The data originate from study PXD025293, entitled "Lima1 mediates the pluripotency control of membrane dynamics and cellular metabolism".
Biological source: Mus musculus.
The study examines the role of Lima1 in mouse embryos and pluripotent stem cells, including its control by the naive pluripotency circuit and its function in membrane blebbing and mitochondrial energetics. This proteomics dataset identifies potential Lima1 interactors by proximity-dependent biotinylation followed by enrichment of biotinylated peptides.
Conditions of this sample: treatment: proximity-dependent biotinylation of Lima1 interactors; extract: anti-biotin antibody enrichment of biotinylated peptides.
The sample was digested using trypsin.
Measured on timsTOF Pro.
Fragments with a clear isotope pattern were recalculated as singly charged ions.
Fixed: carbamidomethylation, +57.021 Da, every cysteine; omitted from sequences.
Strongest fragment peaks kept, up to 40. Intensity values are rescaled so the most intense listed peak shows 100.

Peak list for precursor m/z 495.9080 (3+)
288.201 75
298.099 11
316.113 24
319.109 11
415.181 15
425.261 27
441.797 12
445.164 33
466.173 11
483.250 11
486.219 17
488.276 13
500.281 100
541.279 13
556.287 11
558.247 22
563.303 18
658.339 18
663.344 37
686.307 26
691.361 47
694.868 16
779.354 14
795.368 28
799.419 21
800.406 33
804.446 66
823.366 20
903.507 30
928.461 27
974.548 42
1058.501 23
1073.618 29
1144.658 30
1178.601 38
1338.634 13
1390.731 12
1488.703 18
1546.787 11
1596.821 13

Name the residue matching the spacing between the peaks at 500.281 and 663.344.
A difference of 163.063 is observed; it matches tyrosine (Y), residue mass 163.063.

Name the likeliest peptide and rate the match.
FCHIQHYPDIR
Estimated confidence: confident

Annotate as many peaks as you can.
{"288.20": "y2", "445.16": "b3", "483.25": "y4-17", "500.28": "y4", "558.25": "b4", "663.34": "y5", "686.31": "b5", "795.37": "a6", "800.41": "y6", "823.37": "b6", "928.46": "y7", "1178.60": "y9", "1338.63": "y10"}